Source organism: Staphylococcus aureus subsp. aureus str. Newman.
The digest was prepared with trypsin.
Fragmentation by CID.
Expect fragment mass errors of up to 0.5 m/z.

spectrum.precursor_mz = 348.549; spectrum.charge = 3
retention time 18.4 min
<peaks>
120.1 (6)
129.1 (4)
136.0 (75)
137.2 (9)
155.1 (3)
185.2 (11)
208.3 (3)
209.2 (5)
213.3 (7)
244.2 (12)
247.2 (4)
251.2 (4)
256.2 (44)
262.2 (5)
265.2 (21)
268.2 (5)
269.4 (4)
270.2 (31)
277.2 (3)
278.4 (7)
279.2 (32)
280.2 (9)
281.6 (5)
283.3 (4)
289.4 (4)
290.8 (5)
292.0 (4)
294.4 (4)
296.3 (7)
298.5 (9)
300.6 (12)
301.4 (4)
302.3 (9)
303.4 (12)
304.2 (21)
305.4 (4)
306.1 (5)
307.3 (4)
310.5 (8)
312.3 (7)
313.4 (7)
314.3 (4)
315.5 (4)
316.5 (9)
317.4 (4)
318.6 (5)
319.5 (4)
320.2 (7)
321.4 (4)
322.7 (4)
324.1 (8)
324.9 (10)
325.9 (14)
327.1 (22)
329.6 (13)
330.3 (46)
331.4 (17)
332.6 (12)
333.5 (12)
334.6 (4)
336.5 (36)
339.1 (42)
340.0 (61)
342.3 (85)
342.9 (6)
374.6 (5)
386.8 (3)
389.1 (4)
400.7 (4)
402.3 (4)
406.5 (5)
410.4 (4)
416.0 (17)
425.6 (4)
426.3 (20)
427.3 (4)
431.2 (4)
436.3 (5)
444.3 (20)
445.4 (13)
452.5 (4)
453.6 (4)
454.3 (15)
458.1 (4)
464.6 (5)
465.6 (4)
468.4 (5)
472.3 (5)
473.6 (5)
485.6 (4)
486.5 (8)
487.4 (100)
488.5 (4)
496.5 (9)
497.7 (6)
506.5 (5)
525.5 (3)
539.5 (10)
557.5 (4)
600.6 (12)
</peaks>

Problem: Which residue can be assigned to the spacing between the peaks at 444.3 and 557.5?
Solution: The spacing comes out at 113.2. That corresponds to leucine or isoleucine (L/I), residue mass 113.1.

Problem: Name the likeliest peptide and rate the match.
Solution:
- K[+8.0142]AHVIFGGAK[+8.0142] [98%]

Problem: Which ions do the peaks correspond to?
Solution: 487.4 (y5+), 340.0 (y4+), 279.2 (b5++), 265.2 (y3-H2O+), 444.3 (b4+), 426.3 (b4-H2O+), 454.3 (y9++), 600.6 (y6+), 244.2 (y5++), 120.1 (imm. F), 283.3 (y3+), 557.5 (b5+), 488.5 (y5+ isotope), 155.1 (y1+)

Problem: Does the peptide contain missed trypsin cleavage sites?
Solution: No site was missed.

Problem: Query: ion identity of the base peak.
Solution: The ion y5+ gives the peak at m/z 487.4; it corresponds to the last 5 residues (FGGAK), charge 1+.

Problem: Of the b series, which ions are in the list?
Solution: b4 and b5.

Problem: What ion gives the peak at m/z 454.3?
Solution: For m/z 454.3, the assignment is y9++: the last 9 residues (AHVIFGGAK), charge 2+.